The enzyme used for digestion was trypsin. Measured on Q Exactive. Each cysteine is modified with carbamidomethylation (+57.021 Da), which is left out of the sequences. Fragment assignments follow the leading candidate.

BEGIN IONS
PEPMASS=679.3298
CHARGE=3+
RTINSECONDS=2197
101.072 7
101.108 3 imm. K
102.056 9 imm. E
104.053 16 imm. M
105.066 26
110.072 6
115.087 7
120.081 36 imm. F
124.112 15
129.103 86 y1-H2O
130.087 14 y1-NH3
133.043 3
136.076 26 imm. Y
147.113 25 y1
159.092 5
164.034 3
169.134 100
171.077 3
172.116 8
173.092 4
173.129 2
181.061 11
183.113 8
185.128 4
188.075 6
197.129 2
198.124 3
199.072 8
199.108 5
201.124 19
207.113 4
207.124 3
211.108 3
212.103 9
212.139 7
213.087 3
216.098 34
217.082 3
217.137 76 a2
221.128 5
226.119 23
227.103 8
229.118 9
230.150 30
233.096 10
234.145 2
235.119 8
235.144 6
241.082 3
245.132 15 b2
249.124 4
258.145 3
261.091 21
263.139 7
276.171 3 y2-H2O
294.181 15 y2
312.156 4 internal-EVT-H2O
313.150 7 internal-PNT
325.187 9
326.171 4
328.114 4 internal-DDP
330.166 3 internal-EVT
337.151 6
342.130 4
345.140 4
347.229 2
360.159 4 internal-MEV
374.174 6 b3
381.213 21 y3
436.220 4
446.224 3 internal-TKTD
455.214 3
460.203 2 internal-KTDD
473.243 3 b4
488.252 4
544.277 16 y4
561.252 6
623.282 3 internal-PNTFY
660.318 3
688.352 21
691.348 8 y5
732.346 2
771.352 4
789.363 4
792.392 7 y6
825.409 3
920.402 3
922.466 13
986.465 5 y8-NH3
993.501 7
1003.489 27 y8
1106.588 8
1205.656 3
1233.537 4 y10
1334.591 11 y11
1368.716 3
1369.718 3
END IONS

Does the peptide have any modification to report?
No, there is none to report.

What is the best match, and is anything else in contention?
IMEVTKTDDPNTFYSFK 99%

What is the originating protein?
Thiol proteinase inhibitor (KNG1, A0A5F5PUE2), residues 58 to 74.

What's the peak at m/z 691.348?
Ion: y5. m/z: 691.348. Corresponds to the last 5 residues (FYSFK), charge 1+.

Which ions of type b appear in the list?
b2, b3 and b4.